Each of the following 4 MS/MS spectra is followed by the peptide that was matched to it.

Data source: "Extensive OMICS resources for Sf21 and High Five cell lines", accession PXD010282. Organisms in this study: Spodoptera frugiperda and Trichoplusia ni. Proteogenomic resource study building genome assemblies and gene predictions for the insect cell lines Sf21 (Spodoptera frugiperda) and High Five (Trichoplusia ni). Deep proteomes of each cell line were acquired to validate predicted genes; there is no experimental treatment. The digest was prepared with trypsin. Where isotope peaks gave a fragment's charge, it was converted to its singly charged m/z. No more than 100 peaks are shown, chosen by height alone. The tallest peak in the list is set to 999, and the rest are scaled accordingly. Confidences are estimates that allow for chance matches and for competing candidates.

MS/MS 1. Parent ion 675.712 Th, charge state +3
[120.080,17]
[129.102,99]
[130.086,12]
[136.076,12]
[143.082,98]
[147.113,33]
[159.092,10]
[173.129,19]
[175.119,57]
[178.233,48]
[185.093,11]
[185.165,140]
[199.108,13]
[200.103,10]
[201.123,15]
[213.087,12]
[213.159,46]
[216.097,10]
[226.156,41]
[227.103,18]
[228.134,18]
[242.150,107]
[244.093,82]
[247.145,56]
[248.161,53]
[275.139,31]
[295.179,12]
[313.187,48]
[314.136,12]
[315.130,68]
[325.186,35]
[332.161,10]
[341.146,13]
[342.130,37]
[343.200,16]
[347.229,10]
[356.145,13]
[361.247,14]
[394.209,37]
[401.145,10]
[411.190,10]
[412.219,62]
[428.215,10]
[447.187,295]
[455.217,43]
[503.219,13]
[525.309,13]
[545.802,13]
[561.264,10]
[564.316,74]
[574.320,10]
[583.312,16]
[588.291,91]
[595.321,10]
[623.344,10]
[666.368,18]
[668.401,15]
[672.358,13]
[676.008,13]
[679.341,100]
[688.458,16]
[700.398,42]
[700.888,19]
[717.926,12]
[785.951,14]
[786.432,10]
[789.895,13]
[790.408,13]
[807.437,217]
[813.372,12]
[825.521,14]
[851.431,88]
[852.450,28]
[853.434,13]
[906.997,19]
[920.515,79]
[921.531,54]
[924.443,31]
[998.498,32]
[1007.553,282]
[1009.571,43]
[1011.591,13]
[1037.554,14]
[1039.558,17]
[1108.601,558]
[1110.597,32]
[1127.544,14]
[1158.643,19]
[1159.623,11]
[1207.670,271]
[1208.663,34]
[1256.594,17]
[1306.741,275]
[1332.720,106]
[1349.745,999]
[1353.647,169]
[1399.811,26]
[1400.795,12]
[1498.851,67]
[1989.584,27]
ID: VLNEAVGALM(+15.99)WHTIILTK (prob. 90%)
Mods: oxidation on M10
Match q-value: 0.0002
Peaks accounted for: 147.113 = y1, 248.161 = y2, 361.247 = y3, 688.458 = y6, 825.521 = y7, 1011.591 = y8, 1158.643 = y9, 700.398 = y12^2, 1498.851 = y13, 906.997 = y16^2, 213.159 = b2, 129.102 = y1-18, 130.086 = y1-17, 185.165 = a2, 159.092 = immonium W

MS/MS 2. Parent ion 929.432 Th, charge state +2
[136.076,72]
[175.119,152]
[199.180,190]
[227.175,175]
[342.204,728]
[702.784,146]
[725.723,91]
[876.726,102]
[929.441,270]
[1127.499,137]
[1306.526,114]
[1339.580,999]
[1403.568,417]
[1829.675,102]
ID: LLDLPDM(+15.99)DAELYYDR (prob. 90%)
Mods: oxidation on M7
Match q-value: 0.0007
Peaks accounted for: 175.119 = y1, 1306.526 = y10, 1403.568 = y11, 227.175 = b2, 342.204 = b3, 1127.499 = y9-64, 1339.580 = y11-64, 199.180 = a2, 136.076 = immonium Y

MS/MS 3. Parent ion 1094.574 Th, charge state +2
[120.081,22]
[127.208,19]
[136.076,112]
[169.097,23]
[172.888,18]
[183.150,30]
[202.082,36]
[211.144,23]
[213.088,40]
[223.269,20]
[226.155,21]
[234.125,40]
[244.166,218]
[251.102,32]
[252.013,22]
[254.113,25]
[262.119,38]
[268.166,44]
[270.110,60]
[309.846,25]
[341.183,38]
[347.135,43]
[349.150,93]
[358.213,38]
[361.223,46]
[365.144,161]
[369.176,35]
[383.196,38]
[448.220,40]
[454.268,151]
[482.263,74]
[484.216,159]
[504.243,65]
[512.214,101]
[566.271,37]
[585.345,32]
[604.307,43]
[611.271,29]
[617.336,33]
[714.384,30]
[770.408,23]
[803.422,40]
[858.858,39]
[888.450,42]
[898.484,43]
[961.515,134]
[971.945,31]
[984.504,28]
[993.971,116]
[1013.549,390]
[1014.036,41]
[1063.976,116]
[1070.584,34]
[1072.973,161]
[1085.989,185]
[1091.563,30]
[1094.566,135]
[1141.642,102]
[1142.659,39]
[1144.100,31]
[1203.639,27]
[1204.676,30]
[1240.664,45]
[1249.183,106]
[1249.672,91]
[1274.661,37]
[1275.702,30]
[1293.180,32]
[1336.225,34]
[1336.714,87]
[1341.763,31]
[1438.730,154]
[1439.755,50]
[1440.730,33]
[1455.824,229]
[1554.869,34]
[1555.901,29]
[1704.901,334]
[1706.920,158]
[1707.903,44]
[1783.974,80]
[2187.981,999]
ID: LGPDTPAVYALEGSIAVAGGAMK (prob. 90%)
Mods: none
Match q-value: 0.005
Peaks accounted for: 961.515 = y11, 1203.639 = y13, 1704.901 = y18, 268.166 = b3, 383.196 = b4, 1094.566 = precursor^2, 136.076 = immonium Y

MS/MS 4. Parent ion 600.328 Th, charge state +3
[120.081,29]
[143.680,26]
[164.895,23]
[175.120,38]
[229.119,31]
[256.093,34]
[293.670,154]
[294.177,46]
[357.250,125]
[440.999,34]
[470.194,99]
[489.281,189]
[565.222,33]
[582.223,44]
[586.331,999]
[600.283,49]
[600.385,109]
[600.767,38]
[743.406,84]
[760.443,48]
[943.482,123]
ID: GPSFIQLIDELPSLNR (prob. 90%)
Mods: none
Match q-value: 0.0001
Peaks accounted for: 175.120 = y1, 489.281 = y4, 586.331 = y5, 293.670 = y5^2, 943.482 = y8, 743.406 = b7, 229.119 = internal ID, 120.081 = immonium F